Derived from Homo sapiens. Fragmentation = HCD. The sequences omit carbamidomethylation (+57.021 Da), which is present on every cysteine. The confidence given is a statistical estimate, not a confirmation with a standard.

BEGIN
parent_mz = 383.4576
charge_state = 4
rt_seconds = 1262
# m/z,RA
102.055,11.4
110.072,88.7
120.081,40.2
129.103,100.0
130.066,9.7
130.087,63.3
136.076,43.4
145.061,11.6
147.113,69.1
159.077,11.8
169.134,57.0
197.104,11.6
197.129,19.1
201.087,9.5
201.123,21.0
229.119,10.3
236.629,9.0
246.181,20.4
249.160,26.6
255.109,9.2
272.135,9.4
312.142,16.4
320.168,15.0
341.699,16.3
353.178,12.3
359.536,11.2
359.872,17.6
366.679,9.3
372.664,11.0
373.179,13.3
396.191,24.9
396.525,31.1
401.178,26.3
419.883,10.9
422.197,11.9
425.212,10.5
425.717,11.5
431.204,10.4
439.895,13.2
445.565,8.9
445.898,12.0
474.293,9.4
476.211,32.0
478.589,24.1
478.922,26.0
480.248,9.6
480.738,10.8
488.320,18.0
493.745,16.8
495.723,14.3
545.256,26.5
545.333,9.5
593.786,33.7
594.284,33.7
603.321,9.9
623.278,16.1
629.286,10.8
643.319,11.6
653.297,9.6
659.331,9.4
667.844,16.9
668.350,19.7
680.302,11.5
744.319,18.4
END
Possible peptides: {"PVEETRHHAEVVK": 0.99}
Modified residues: none
Molecular formula: C66H107N21O21
Calculated mass: 1529.7950 Da
Mass error: +4.1 ppm
Explained intensity: 61%
Source protein: Large ribosomal subunit protein bL21m (MRPL21, Q7Z2W9)
Protein's organism: Homo sapiens
Neutral mass: 1529.801 Da
What each peak is: 147.113 = y1; 246.181 = y2; 474.293 = y4; 545.333 = y5; 341.699 = y6^2; 359.536 = y9^3; 603.321 = y10^2; 667.844 = y11^2; 445.565 = y11^3; 478.589 = y12^3; 197.129 = b2; 425.212 = b7^2; 493.745 = b8^2; 353.178 = b9^3; 593.786 = b10^2; 396.191 = b10^3; 643.319 = b11^2; 129.103 = y1-H2O; 130.087 = y1-NH3; 659.331 = y11-NH3^2; 169.134 = a2; 201.087 = AE internal; 201.123 = VE-CO internal; 229.119 = VE internal; 102.055 = imm. E; 110.072 = imm. H; 396.525 = b10^3 M+1; 445.898 = y11^3 M+1; 478.922 = y12^3 M+1; 594.284 = b10^2 M+1; 668.350 = y11^2 M+1